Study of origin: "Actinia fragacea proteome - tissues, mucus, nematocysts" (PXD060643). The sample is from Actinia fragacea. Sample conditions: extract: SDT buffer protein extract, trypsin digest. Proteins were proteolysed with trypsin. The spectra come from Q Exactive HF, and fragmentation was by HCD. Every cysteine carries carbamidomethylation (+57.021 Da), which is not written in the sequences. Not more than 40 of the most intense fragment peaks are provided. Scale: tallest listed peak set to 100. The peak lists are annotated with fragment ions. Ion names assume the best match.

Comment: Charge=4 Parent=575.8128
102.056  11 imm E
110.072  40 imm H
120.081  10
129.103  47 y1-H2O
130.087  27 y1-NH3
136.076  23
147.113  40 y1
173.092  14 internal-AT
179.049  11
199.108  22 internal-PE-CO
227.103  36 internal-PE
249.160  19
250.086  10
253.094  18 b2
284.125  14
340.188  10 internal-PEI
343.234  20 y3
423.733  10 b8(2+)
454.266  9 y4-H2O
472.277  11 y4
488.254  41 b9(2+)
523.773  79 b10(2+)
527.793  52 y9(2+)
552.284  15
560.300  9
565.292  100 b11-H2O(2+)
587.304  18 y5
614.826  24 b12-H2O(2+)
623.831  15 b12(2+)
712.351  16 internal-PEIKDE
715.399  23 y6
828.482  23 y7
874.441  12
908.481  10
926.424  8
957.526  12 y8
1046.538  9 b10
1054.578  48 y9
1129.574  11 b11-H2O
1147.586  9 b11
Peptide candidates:
#1 HDLRPGAVEATVPEIKDEPVK [very strong, 99%]
Mods: none | Chemical formula: C101H166N28O33 | Calculated monoisotopic mass: 2299.2172 Da | Error: +2.1 ppm | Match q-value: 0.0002 | Measured neutral mass: 2299.222 Da | Residues the ladder does not order: H1-D2, L3-V8, P19-V20